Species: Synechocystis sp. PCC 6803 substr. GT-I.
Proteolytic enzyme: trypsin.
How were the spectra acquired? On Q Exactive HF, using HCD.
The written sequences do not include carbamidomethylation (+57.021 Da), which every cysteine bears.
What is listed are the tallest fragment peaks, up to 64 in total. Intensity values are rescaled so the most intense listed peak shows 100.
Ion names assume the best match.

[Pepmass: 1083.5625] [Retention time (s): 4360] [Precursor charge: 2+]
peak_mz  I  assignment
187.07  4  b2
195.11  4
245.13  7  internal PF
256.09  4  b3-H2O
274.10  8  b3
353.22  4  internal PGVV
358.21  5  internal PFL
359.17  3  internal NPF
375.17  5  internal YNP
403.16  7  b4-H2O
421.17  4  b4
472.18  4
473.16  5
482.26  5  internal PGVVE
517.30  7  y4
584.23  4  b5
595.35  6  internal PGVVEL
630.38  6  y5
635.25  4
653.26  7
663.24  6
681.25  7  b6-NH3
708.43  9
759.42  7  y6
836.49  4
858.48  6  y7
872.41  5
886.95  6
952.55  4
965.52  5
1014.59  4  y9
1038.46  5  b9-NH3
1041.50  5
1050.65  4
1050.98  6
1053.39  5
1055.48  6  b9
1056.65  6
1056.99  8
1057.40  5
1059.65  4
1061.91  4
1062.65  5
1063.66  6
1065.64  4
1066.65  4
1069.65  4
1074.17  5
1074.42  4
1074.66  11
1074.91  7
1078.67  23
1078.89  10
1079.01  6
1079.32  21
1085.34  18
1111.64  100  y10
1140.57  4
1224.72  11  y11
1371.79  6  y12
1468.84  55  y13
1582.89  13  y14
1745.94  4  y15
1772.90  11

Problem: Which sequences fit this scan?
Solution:
1. GESFYNPFLPGVVELLQEK: 0.99